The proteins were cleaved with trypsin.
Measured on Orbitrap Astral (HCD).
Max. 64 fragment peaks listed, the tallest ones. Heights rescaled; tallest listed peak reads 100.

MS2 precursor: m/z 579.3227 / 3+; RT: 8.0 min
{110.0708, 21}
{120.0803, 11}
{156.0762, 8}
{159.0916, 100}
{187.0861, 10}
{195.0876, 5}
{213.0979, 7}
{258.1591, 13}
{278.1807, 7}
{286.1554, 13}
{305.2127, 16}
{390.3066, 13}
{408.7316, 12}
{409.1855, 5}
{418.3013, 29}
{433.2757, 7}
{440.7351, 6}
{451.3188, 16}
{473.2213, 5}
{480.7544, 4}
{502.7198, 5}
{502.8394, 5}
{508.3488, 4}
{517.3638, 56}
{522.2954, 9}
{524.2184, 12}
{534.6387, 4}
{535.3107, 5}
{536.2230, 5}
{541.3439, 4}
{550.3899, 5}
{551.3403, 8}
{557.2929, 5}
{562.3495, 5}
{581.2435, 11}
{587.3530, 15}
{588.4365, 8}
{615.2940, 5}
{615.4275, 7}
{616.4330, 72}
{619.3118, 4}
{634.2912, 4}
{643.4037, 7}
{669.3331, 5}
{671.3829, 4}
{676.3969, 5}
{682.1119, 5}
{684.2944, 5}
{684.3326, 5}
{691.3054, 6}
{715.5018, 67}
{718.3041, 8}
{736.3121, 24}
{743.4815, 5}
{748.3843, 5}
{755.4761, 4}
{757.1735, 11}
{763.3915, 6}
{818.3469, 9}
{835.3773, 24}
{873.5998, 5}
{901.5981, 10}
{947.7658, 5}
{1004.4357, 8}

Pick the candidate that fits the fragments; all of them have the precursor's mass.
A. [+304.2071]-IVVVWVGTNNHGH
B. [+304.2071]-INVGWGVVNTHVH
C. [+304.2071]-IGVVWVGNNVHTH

Option: A; peptide: [+304.2071]-IVVVWVGTNNHGH. The b and y ion matches total 8 for A, 2 for B and 2 for C.

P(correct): 99%
Assignments:
- 156.0762: y1
- 213.0979: y2
- 736.3121: y7
- 835.3773: y8
- 418.3013: b1
- 517.3638: b2
- 616.4330: b3
- 715.5018: b4
- 195.0876: y2-H2O
- 718.3041: y7-H2O
- 818.3469: y8-NH3
- 409.1855: y8-H2O(2+)
- 1004.4357: y9-NH3
- 502.7198: y9-NH3(2+)
- 390.3066: a1
- 588.4365: a3
- 258.1591: int VW-CO
- 286.1554: int VW
- 110.0708: H immonium
- 159.0916: W immonium
- 305.2127: whole tag